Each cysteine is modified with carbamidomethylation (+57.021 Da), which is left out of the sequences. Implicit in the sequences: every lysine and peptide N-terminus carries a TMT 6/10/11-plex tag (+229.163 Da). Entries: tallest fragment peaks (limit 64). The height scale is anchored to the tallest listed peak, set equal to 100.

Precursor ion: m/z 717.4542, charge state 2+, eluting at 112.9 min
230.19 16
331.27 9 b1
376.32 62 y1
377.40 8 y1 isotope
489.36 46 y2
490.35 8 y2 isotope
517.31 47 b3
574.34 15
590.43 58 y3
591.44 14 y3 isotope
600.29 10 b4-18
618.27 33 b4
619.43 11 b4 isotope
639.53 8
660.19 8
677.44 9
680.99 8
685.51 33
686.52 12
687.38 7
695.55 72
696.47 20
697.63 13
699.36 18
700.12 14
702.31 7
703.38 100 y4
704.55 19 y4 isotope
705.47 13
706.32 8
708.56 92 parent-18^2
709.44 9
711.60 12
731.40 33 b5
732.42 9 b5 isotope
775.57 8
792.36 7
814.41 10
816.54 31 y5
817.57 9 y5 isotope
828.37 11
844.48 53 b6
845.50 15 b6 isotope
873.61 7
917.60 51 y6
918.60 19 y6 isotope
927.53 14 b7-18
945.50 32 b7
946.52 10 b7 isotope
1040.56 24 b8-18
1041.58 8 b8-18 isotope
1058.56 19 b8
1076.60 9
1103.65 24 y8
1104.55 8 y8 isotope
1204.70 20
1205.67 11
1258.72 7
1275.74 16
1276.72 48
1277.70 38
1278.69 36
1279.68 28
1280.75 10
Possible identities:
1) TGETLLTLK [almost certain]
Mods: only the fixed ones
Formula: C59[13C]8H118N12[15N]2O19
Theoretical neutral mass: 1432.8907 Da
Precursor mass error: +2.2 ppm
Intensity explained: 61%
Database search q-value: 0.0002
Protein's organism: Homo sapiens
Measured neutral mass: 1432.894 Da
Order not fixed by the main ion series: G2-E3

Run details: In terms of species, the sample is from Homo sapiens. The sample: strain: OCI-AML3; material: cells. Digestion enzyme: trypsin. The method of fragmentation was CID. MS2 resolution: low (0.5 m/z tolerance).